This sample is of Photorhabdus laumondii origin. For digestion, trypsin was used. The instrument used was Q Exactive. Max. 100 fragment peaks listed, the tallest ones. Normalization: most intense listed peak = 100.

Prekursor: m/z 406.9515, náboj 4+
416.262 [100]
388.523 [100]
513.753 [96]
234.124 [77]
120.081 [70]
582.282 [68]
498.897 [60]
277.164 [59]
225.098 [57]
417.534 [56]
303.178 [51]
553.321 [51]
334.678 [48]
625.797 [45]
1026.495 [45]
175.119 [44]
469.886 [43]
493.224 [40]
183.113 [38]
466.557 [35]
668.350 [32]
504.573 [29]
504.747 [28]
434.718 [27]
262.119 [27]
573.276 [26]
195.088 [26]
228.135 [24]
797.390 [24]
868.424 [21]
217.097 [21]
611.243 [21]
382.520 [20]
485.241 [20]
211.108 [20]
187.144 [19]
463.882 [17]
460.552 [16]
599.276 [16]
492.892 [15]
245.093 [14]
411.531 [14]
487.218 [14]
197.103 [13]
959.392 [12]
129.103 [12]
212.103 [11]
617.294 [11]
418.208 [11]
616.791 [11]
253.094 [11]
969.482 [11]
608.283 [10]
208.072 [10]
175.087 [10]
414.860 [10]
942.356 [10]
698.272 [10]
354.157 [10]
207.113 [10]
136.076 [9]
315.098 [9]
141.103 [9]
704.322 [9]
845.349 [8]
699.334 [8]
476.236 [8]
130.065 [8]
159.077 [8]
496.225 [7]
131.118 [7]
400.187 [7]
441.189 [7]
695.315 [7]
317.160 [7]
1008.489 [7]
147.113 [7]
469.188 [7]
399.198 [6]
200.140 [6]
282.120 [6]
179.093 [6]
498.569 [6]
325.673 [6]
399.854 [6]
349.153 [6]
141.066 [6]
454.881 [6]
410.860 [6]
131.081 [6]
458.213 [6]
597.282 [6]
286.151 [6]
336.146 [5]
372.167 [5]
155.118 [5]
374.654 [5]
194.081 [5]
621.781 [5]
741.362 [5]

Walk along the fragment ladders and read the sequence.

Taking the precursor at m/z 406.9515 with its charge of 4+, we get a neutral mass of 1623.777 Da.

From a start of water plus a proton (19.018), the y ions read from the C-terminal end:
y1 175.119: +156.101 = R
y2 303.178: +128.059 = Q
y3 416.262: +113.084 = L/I
y4 553.321: +137.059 = H
y5 668.350: +115.029 = D
y6 797.390: +129.040 = E
y7 868.424: +71.034 = A
y8 969.482: +101.058 = T
y9 1026.495: +57.013 = G
Delta (MH+ - last y): 598.29 = a stretch that the mass alone does not identify

So far the sequence reads {598.29}GTAEDHLQR, with masses in place of the unread parts. Leu and Ile weigh the same, so both are written L.

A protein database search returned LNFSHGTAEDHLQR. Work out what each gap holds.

LNFSH accounts for the 598.29 gap (calc. 598.286).
The peptide's calculated mass is 1623.775 Da.

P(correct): 0.99
Fragment ions: 120.081 imm. F, 131.081 int(GT-28), 141.066 int(GT-18), 159.077 int(GT), 175.119 y1, 195.088 int(HG), 197.103 int(SH-28), 200.140 a2, 211.108 b2-17, 225.098 int(SH), 228.135 b2, 234.124 int(NF-28), 253.094 int(DH), 262.119 int(NF), 277.164 y4^2, 282.120 int(SHG), 286.151 y2-17, 303.178 y2, 325.673 y5-18^2, 334.678 y5^2, 349.153 int(NFS), 354.157 int(FSH-18), 372.167 int(FSH), 388.523 y10^3, 399.198 y6^2, 416.262 y3, 417.534 y11^3, 434.718 y7^2, 466.557 y12^3, 476.236 y8-18^2, 485.241 y8^2, 504.573 y13^3, 504.747 y9-18^2, 513.753 y9^2, 553.321 y4, 573.276 y10-18^2, 582.282 y10^2, 616.791 y11-18^2, 617.294 y11-18^2+i, 625.797 y11^2, 668.350 y5, 699.334 y12^2, 797.390 y6, 868.424 y7, 969.482 y8, 1008.489 y9-18, 1026.495 y9